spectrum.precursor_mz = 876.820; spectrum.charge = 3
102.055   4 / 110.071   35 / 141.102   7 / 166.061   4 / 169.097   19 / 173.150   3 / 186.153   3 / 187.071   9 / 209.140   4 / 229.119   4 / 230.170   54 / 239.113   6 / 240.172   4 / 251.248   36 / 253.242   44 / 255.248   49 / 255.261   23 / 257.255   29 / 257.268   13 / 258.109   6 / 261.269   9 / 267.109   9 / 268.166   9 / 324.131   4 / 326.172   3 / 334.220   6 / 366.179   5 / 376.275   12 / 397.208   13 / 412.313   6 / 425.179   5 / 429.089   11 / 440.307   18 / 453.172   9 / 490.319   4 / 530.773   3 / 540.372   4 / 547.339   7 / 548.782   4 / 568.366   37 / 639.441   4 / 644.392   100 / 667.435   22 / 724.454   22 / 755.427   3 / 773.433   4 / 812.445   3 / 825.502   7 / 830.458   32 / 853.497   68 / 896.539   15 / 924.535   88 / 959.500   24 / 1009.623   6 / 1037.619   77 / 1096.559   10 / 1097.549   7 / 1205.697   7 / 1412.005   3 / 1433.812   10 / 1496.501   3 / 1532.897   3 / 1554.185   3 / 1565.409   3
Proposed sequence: [TMT6plex]-PIQVGEALPAVEVHEGEPGNK[TMT6plex] (confident, 99%)
Formula: C111[13C]8H192N28[15N]2O36
Calculated mass: 2627.4325 Da
Bond coverage: 16 of 20
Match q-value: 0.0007
Source protein: Peroxiredoxin-5 (A0A3Q2E111)
Position in protein: 30-50
Protein's organism: Cyprinodon variegatus
Fragment ions:
y1	376.275
y2	490.319
y3	547.339
y4	644.392
y5	773.433
y6	830.458
y7	959.500
y8	1096.559
y8²⁺	548.782
b2	440.307
b3	568.366
b4	667.435
b5	724.454
b6	853.497
b7	924.535
b8	1037.619
b12	1433.812
b13	1532.897
y5-H2O	755.427
y6-H2O	812.445
a2	412.313
a3	540.372
a4	639.441
a6	825.502
a7	896.539
a8	1009.623
PA-CO internal	141.102
PA internal	169.097
GE internal	187.071
VE internal	229.119
HE-CO internal	239.113
GEA internal	258.109
HE internal	267.109
PAV internal	268.166
HEG internal	324.131
EVH internal	366.179
PAVE internal	397.208
HEGE internal	453.172
imm(E)	102.055
imm(H)	110.071
tag ion	230.170

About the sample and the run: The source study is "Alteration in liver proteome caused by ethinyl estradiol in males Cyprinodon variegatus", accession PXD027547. Taxon: Cyprinodon variegatus. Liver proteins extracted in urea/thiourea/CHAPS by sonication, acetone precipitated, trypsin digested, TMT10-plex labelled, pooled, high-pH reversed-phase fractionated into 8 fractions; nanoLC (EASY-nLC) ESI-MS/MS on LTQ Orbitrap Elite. Protein digestion was performed with trypsin. Which instrument? LTQ Orbitrap Elite.